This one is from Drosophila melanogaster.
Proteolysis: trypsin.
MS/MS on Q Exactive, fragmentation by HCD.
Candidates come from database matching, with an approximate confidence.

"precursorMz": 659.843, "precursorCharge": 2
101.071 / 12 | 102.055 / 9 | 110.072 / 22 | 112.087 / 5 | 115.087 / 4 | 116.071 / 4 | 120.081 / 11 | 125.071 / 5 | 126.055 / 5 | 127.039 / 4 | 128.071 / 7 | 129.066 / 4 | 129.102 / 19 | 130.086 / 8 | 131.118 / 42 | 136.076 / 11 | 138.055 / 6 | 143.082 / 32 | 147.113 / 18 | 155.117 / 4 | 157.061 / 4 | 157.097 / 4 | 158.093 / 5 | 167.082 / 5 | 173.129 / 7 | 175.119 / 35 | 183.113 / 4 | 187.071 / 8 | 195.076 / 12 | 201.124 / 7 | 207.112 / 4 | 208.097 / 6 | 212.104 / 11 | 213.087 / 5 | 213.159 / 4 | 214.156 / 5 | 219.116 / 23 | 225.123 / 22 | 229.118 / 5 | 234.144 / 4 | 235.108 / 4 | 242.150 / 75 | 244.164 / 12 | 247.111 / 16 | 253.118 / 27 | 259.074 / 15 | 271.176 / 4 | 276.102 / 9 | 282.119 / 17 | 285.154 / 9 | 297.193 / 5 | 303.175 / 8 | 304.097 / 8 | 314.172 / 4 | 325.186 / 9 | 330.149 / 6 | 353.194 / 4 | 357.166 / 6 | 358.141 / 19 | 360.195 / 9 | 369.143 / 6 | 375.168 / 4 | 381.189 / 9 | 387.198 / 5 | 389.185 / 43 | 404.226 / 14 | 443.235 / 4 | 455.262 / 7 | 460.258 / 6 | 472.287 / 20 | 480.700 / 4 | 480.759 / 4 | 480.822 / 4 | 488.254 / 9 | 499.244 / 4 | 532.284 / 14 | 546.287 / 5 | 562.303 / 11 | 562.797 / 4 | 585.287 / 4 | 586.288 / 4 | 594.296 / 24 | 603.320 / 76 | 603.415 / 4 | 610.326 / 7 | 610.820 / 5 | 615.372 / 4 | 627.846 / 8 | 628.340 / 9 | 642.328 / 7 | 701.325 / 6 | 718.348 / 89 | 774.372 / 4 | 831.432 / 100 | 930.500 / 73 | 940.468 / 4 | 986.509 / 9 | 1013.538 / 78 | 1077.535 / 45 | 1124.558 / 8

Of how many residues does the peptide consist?
11 amino acid residues.

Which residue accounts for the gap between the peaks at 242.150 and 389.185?
With a residue mass of 147.035, methionine (M) with oxidation matches the gap of 147.035.

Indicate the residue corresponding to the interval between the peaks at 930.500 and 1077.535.
Observed 147.035, residue mass 147.035, matched to methionine (M) with oxidation.

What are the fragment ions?
101.071 = imm Q, 112.087 = imm R-17, 158.093 = y1-17, 175.119 = y1, 187.071 = int DA, 201.124 = int ID-28, 213.159 = int VI, 214.156 = a2, 219.116 = int M[Oxidation]V-28, 225.123 = b2-17, 229.118 = int ID, 242.150 = b2, 247.111 = int M[Oxidation]V, 276.102 = int QM[Oxidation], 303.175 = y2, 325.186 = b3-64, 360.195 = int M[Oxidation]VI, 375.168 = int QM[Oxidation]V, 387.198 = y3-17, 389.185 = b3, 404.226 = y3, 460.258 = a4, 488.254 = b4, 532.284 = y4, 586.288 = y5-17, 594.296 = y10-18^2+, 603.320 = y5, 627.846 = parent-64^2+, 701.325 = y6-17, 718.348 = y6, 831.432 = y7, 930.500 = y8, 1013.538 = y9-64, 1077.535 = y9

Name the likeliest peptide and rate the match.
IQM[Oxidation]VIDAQTQR [99%]

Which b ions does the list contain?
b2, b3 and b4.

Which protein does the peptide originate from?
Transformer-2 sex-determining protein (tra2, P19018), residues 126 to 136.

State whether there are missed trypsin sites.
None were missed.